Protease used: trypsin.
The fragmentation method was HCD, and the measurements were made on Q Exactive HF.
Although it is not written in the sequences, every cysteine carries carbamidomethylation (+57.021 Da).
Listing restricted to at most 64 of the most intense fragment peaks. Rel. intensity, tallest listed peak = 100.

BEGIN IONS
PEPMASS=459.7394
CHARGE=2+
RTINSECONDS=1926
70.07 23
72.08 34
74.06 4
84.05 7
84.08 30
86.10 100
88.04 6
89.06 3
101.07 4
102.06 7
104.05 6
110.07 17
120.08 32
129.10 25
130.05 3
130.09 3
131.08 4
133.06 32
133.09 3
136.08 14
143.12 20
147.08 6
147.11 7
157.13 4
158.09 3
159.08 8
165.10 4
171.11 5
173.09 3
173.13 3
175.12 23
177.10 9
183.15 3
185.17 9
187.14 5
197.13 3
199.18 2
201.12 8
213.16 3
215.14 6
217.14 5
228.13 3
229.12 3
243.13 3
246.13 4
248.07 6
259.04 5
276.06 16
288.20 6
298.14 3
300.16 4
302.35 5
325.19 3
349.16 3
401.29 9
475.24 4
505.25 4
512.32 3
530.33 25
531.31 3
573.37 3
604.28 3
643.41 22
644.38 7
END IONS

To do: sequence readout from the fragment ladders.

Charge 2+ and m/z 459.7394 put the neutral mass of the precursor at 917.464 Da.

y ions read from the C-terminal end; the starting point is water plus a proton (19.018):
y1 175.12: +156.10 = R
y2 288.20: +113.08 = L/I
y3 401.29: +113.09 = L/I
y4 530.33: +129.04 = E
y5 643.41: +113.08 = L/I
Step from the final y ion to the whole peptide (MH+): 275.06 = a gap that fits C(+57.02) + D (order open)

The steps fix <275.06>LELLR, where a mass stands for residues that they leave open. Mass does not tell L from I, so L stands for either.

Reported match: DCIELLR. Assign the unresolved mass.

275.06 = DC(+57.02) (calculated 275.058)
The whole peptide comes to 917.464 Da, against 917.464 measured.

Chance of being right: 99%
Fragment assignments: 175.12 (y1), 288.20 (y2), 401.29 (y3), 530.33 (y4), 643.41 (y5), 276.06 (b2), 158.09 (y1-NH3), 512.32 (y4-H2O), 88.04 (a1), 248.07 (a2), 84.05 (imm. E-H2O), 86.10 (imm. L/I), 102.06 (imm. E)